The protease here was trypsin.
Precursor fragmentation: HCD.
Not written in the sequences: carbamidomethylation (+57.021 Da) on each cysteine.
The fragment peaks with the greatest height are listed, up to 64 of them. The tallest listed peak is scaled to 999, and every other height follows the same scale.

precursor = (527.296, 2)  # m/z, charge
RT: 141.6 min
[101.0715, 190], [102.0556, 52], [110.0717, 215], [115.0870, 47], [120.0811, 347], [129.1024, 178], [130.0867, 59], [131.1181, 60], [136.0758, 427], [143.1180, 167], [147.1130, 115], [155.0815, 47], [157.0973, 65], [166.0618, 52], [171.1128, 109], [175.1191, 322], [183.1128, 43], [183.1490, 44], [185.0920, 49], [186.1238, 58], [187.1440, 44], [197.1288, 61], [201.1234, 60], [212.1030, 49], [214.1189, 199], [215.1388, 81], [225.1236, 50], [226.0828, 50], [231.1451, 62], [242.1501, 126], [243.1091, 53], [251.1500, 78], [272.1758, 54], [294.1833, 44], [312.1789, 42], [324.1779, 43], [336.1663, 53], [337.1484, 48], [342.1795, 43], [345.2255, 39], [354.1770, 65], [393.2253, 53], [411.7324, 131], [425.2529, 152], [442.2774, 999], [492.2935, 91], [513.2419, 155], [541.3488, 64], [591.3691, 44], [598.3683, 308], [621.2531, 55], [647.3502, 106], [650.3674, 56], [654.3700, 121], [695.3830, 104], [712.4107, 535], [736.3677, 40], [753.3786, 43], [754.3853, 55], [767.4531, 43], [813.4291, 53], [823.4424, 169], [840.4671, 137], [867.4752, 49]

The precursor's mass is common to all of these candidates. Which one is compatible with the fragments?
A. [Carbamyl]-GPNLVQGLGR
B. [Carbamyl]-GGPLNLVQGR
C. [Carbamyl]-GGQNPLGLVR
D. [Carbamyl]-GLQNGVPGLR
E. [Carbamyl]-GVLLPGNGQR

Final answer: D, [Carbamyl]-GLQNGVPGLR. Matching the b and y ions to the spectrum gives 2 for A, 1 for B, 1 for C, 10 for D and 1 for E.

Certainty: 0.99
Ions assigned:
- 175.12: y1
- 345.23: y3
- 442.28: y4
- 541.35: y5
- 598.37: y6
- 712.41: y7
- 840.47: y8
- 214.12: b2
- 342.18: b3
- 513.24: b5
- 425.25: y4-17
- 695.38: y7-17
- 823.44: y8-17
- 186.12: a2
- 129.10: internal GV-28
- 143.12: internal GL-28
- 155.08: internal PG
- 157.10: internal GV
- 171.11: internal GL
- 197.13: internal VP
- 242.15: internal LQ
- 243.11: internal QN
- 101.07: Imm-Q